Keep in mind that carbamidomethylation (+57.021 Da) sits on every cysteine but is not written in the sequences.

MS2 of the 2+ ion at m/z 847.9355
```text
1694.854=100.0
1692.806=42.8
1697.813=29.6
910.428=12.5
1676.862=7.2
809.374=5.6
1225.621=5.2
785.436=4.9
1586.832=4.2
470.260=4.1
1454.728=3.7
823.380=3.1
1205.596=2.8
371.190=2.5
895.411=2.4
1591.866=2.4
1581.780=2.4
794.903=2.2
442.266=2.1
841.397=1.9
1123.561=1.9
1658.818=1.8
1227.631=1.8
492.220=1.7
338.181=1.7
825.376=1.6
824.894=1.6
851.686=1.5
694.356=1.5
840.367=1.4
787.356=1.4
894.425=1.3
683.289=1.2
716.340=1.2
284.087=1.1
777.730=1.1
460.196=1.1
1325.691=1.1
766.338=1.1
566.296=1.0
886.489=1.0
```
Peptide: LQEVTK[+86.0368]TDQDLYR
Confidence in the match: fairly confident, 90%
Theoretical neutral mass: 1693.8523 Da
Precursor mass error: +2.5 ppm
Explained intensity: 53%
Bonds covered: 8 of 12
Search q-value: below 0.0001
Stretches of unproven order: Q2-E3, T5-K6, D10-L11, Y12-R13
Fragment annotation: 1694.854 is precursor, 910.428 is y7, 809.374 is y6, 1225.621 is y9, 785.436 is b6, 470.260 is b4, 371.190 is b3, 1581.780 is y12, 442.266 is a4, 338.181 is y2, 694.356 is y5, 566.296 is y4, 886.489 is b7

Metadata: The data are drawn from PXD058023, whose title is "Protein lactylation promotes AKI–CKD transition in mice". The biological material was derived from Mus musculus. The sample: material: kidney. The protease used was trypsin. MS/MS acquired on timsTOF Pro. Charge deconvolution was applied to those fragments whose charge was readable.